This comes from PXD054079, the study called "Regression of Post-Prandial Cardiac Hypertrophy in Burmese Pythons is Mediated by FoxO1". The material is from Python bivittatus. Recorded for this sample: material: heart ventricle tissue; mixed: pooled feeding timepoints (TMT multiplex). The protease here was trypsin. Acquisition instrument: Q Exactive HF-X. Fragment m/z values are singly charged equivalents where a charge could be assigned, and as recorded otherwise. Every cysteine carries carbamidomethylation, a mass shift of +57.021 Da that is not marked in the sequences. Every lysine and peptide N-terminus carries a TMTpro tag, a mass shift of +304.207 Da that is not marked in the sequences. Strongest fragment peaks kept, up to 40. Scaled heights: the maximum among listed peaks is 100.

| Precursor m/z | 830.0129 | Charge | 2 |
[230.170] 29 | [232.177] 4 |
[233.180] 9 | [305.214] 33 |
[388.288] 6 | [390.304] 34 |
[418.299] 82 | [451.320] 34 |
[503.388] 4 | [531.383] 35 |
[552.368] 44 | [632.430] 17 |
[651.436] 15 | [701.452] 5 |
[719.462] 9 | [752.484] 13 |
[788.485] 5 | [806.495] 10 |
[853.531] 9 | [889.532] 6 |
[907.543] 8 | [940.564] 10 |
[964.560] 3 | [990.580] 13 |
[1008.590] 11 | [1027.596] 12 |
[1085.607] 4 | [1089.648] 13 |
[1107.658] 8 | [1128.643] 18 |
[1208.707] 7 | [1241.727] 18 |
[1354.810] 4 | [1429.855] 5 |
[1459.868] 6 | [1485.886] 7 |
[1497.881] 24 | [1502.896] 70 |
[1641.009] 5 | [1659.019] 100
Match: IITSSTTVTK (99%)
Precursor error: +0.1 ppm
Backbone bonds with an ion: 9 of 9
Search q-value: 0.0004
Source protein: Xin actin-binding repeat-containing protein 1-like (LOC103065898, A0A9F5MTW9)
Residues: 2458-2467
Order not shown by the fragments: none
Matched peaks:
[230.170] 29 (unknown) | [232.177] 4 (unknown) |
[233.180] 9 (unknown) | [305.214] 33 (whole tag) |
[388.288] 6 (unknown) | [390.304] 34 (a1) |
[418.299] 82 (b1) | [451.320] 34 (y1) |
[503.388] 4 (a2) | [531.383] 35 (b2) |
[552.368] 44 (y2) | [632.430] 17 (b3) |
[651.436] 15 (y3) | [701.452] 5 (b4-H2O) |
[719.462] 9 (b4) | [752.484] 13 (y4) |
[788.485] 5 (b5-H2O) | [806.495] 10 (b5) |
[853.531] 9 (y5) | [889.532] 6 (b6-H2O) |
[907.543] 8 (b6) | [940.564] 10 (y6) |
[964.560] 3 (unknown) | [990.580] 13 (b7-H2O) |
[1008.590] 11 (b7) | [1027.596] 12 (y7) |
[1085.607] 4 (unknown) | [1089.648] 13 (b8-H2O) |
[1107.658] 8 (b8) | [1128.643] 18 (y8) |
[1208.707] 7 (b9) | [1241.727] 18 (y9) |
[1354.810] 4 (unknown) | [1429.855] 5 (unknown) |
[1459.868] 6 (unknown) | [1485.886] 7 (unknown) |
[1497.881] 24 (unknown) | [1502.896] 70 (unknown) |
[1641.009] 5 (unknown) | [1659.019] 100 (parent)